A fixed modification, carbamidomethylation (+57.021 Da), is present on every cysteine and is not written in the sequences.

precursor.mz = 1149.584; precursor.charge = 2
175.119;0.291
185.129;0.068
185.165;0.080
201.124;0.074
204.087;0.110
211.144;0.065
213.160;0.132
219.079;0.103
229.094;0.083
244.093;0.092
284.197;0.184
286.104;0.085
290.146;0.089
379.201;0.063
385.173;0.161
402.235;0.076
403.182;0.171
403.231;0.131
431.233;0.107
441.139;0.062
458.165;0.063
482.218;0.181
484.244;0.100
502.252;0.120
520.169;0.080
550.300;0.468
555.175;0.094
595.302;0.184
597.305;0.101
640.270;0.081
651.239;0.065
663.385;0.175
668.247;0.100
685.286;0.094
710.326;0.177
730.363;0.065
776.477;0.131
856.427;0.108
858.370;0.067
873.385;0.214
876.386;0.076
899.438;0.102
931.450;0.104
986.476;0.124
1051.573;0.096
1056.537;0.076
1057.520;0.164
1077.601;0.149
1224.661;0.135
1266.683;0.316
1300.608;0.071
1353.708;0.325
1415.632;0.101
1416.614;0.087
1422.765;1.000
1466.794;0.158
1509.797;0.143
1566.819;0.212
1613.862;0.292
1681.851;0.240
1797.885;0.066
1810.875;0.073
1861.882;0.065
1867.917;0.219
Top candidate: VLAM(ox)GEDGSPTFSDVLIFLDR (prob. 90%)
Modified residues: oxidation on M4
Elemental formula: C102H160N24O34S
Calculated monoisotopic mass: 2297.1249 Da
Cleavages seen: 15 of 20
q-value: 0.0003
Protein match: Indian hedgehog protein (IHH, Q14623)
Taxon: Homo sapiens
Peak annotations: {"y1": 175.119, "y2": 290.146, "y3": 403.231, "y4": 550.300, "y5": 663.385, "y9": 1077.601, "y10": 1224.661, "y12": 1422.765, "y13": 1509.797, "y14": 1566.819, "y15": 1681.851, "y16": 1810.875, "y17": 1867.917, "b2": 213.160, "b3": 284.197, "b4": 431.233, "b9": 876.386, "b9-H2O": 858.370, "a2": 185.165, "int LA": 185.129, "int AM(ox)": 219.079}

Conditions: Source organism: Homo sapiens. Ultracentrifugation and iodixanol gradient isolation, RIPA lysis, SDS-PAGE gel run-in, in-gel trypsin digestion, C18 nanoLC 180 min gradient, Q Exactive Plus data-dependent MS/MS. The protein sample was treated with trypsin for digestion. Mass spectrometer: Q Exactive Plus. Fragmentation method: HCD.